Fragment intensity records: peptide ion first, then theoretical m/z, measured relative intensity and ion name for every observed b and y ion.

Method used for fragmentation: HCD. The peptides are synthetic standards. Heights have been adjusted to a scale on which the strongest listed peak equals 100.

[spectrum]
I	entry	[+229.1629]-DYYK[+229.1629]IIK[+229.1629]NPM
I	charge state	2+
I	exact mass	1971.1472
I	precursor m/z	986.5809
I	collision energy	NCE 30
m/z	Abundance	Ion
247.111	6	y2
345.197	14	b1
361.154	2	y3
508.260	6	b2
571.337	2	b5(2+)
627.879	3	b6(2+)
651.423	3	y7(2+)
671.324	6	b3
718.412	13	y4
732.954	3	y8(2+)
806.508	56	b7(2+)
814.486	54	y9(2+)
831.496	8	y5
863.529	100	b8(2+)
912.055	7	b9(2+)
944.580	6	y6
1028.582	13	b4
1141.666	12	b5
1254.750	10	b6
1301.838	4	y7
1464.901	2	y8
1627.965	3	y9

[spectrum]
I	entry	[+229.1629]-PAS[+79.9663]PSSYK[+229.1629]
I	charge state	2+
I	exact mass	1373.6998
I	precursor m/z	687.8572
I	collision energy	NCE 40
m/z	Abundance	Ion
327.223	5	b1
376.276	100	y1
398.260	50	b2
539.339	23	y2
626.371	28	y3
713.403	15	y4
810.456	91	y5

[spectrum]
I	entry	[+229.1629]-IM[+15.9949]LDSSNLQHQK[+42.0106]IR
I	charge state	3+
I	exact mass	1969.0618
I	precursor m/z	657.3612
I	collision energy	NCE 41
m/z	Abundance	Ion
175.119	52	y1
288.203	17	y2
343.254	51	b1
362.217	25	y5(2+)
458.309	42	y3
490.290	41	b2
539.809	2	y8(2+)
586.367	78	y4
603.374	12	b3
684.355	2	y11(2+)
718.401	23	b4
723.426	100	y5
805.433	12	b5
851.485	36	y6
892.465	9	b6
964.569	10	y7
1006.508	15	b7
1078.612	5	y8
1252.676	5	y10

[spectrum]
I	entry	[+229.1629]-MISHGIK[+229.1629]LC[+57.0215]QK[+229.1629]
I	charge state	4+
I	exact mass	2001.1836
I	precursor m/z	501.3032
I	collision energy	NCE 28
m/z	Abundance	Ion
332.686	4	y3(2+)
349.696	36	b4(2+)
361.211	14	b1
376.276	27	y1
378.207	71	b5(2+)
409.255	55	b7(3+)
434.749	7	b6(2+)
435.609	2	y7(3+)
446.949	14	b8(3+)
474.295	22	b2
481.295	15	y8(3+)
500.293	6	b9(3+)
504.334	27	y2
510.306	2	y9(3+)
542.979	5	b10(3+)
561.327	64	b3
567.857	62	y5(2+)
613.378	9	b7(2+)
624.399	25	y6(2+)
652.910	100	y7(2+)
664.365	35	y3
669.920	4	b8(2+)
698.386	5	b4
721.439	7	y8(2+)
749.936	2	b9(2+)
755.407	6	b5
764.955	2	y9(2+)
777.449	23	y4
868.491	2	b6

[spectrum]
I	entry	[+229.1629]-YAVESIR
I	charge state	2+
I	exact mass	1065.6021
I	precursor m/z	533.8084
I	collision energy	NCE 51
m/z	Abundance	Ion
175.119	100	y1
288.203	11	y2
375.235	18	y3
393.234	48	b1
464.271	82	b2
504.278	3	y4
563.339	42	b3
603.346	3	y5
674.383	6	y6
692.382	26	b4
779.414	3	b5

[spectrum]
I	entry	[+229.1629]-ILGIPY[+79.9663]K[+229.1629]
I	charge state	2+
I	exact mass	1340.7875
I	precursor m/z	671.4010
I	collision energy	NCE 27
m/z	Abundance	Ion
343.254	58	b1
376.276	8	y1
443.735	3	y5(2+)
456.338	100	b2
500.278	5	y6(2+)
513.360	13	b3
626.444	62	b4
716.358	70	y3
829.442	5	y4
886.464	77	y5
966.526	3	b6
999.548	33	y6

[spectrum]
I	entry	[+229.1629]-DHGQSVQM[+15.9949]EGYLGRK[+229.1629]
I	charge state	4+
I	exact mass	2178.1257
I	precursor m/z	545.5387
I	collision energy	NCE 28
m/z	Abundance	Ion
241.632	53	b2(2+)
270.142	26	b3(2+)
295.203	6	y3(2+)
334.172	100	b4(2+)
345.197	31	b1
351.745	6	y4(2+)
376.276	18	y1
377.688	81	b5(2+)
427.222	6	b6(2+)
433.276	7	y5(2+)
442.906	3	y9(3+)
461.787	68	y6(2+)
482.256	51	b2
491.251	15	b7(2+)
526.309	57	y7(2+)
539.278	59	b3
564.769	3	b8(2+)
599.826	49	y8(2+)
612.319	3	y14(3+)
663.856	71	y9(2+)
667.336	26	b4
713.390	19	y10(2+)
754.368	22	b5
756.906	28	y11(2+)
849.446	3	y13(2+)
853.437	13	b6
922.567	4	y6
981.495	3	b7

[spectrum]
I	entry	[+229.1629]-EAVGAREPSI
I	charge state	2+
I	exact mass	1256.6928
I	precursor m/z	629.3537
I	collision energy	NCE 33
m/z	Abundance	Ion
219.134	17	y2
316.187	67	y3
359.213	50	b1
407.243	50	b6(2+)
430.250	33	b2
471.764	100	b7(2+)
529.318	33	b3
563.806	25	b9(2+)
586.340	17	b4
657.377	17	b5
729.389	17	y7
828.457	8	y8
899.495	25	y9

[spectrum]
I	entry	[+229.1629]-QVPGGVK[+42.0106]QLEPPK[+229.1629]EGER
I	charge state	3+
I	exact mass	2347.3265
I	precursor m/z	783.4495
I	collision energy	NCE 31
m/z	Abundance	Ion
175.119	6	y1
358.229	41	b1
361.183	9	y3
457.297	61	b2
469.287	15	b7(2+)
521.298	100	y7(2+)
585.819	8	y8(2+)
642.361	8	y9(2+)
668.393	13	b5
751.432	19	b12(2+)
767.461	31	b6
791.444	10	y11(2+)
937.567	17	b7
946.526	68	y15(2+)
994.583	9	b14(2+)
996.060	11	y16(2+)
1041.589	64	y7
1065.625	14	b8
1087.615	9	b16(2+)
1170.632	11	y8
1283.716	11	y9
1307.752	21	b10

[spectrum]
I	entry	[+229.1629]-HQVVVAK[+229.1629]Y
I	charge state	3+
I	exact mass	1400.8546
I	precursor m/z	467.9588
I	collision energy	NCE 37
m/z	Abundance	Ion
182.081	5	y1
184.118	4	b1(2+)
248.147	90	b2(2+)
297.682	40	b3(2+)
347.216	7	b4(2+)
367.229	74	b1
495.288	100	b2
539.339	43	y2
594.356	59	b3
610.376	79	y3
693.424	18	b4
709.445	68	y4
792.493	1	b5
808.513	20	y5
907.581	1	y6

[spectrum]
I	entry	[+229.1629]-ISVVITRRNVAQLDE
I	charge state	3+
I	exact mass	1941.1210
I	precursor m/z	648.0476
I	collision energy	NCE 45
m/z	Abundance	Ion
148.060	35	y1
263.087	37	y2
343.254	41	b1
376.171	3	y3
430.286	51	b2
499.832	5	b7(2+)
529.355	100	b3
577.882	4	b8(2+)
628.423	72	b4
634.904	7	b9(2+)
684.438	7	b10(2+)
719.956	21	b11(2+)
741.507	22	b5
783.986	11	b12(2+)

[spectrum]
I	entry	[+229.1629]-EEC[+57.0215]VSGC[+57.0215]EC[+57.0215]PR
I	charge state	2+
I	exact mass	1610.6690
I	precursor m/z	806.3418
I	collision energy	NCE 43
m/z	Abundance	Ion
175.119	52	y1
272.172	85	y2
359.213	96	b1
432.202	80	y3
488.255	68	b2
561.245	14	y4
648.286	100	b3
721.276	7	y5
747.354	51	b4
778.297	20	y6
834.386	32	b5
865.329	35	y7
891.408	30	b6
964.398	16	y8
1051.439	17	b7
1124.428	19	y9
1180.481	12	b8
1253.471	19	y10